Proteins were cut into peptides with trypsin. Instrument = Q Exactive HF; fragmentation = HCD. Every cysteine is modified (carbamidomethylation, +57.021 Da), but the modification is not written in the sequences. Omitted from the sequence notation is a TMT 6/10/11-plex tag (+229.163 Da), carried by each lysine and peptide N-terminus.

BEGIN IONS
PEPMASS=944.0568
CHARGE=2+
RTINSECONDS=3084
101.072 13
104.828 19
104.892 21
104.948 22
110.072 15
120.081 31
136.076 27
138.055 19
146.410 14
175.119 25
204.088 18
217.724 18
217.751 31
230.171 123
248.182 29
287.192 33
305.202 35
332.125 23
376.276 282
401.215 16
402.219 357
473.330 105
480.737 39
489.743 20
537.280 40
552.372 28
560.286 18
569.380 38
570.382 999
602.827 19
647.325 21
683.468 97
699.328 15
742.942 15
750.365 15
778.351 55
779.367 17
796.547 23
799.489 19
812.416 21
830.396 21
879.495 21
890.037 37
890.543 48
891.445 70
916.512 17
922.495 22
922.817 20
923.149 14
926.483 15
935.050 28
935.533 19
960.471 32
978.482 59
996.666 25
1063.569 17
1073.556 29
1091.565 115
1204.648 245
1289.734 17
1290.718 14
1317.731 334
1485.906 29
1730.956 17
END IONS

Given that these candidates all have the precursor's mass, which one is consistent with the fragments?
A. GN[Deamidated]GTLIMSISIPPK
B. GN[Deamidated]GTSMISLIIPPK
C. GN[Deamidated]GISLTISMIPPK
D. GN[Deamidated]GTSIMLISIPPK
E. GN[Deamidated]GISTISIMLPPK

Which one? B, GN[Deamidated]GTSMISLIIPPK. For the b and y ions, the match counts are 10 for A, 16 for B, 9 for C, 13 for D and 9 for E.

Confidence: high
Explained peaks:
230.171 intact tag
287.192 b1+
376.276 y1+
402.219 b2+
473.330 y2+
552.372 y3-H2O+
560.286 b4+
570.382 y3+
647.325 b5+
683.468 y4+
796.547 y5+
891.445 b7+
935.050 p-H2O++
960.471 b8-H2O+
978.482 b8+
996.666 y7+
1063.569 a9+
1073.556 b9-H2O+
1091.565 b9+
1204.648 b10+
1289.734 a11+
1317.731 b11+
1485.906 y12+